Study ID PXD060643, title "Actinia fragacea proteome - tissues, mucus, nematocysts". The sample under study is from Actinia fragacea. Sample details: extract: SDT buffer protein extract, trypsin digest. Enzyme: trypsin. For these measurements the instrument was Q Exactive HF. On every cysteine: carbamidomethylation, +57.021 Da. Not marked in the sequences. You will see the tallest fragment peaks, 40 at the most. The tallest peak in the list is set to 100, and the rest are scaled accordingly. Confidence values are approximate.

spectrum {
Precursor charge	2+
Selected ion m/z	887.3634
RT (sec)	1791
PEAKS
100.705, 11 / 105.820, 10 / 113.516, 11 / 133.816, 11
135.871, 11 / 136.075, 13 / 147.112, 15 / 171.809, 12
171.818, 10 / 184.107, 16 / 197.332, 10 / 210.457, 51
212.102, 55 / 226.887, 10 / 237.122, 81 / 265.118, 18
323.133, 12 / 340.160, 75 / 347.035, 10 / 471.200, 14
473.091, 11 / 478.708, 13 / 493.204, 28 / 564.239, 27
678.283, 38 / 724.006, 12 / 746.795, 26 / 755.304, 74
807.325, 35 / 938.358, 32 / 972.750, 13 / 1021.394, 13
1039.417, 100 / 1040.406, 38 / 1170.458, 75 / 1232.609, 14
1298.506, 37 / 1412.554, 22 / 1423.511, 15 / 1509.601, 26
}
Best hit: TYPNQMTMENAGCEK (prob. 0.99)
Modified residues: only the fixed ones | Elemental formula: C71H112N20O27S3 | Theoretical neutral mass: 1772.7168 Da | Error: -2.6 ppm | Explained intensity: 74% | Cleavages seen: 11 of 14 | Source protein: Neurogenic locus notch homolog protein 1-like isoform X1 (LOC116305499, A0A6P8IW82)
Explained peaks: immonium Y at 136.075, y1 at 147.112, internal PN-CO at 184.107, internal PN at 212.102, a2 at 237.122, b2 at 265.118, internal PNQ at 340.160, internal PNQM at 471.200, y4 at 493.204, y5 at 564.239, y6 at 678.283, y13-NH3++ at 746.795, y13++ at 755.304, y7 at 807.325, y8 at 938.358, y9-H2O at 1021.394, y9 at 1039.417, y10 at 1170.458, y11 at 1298.506, y12 at 1412.554, y13 at 1509.601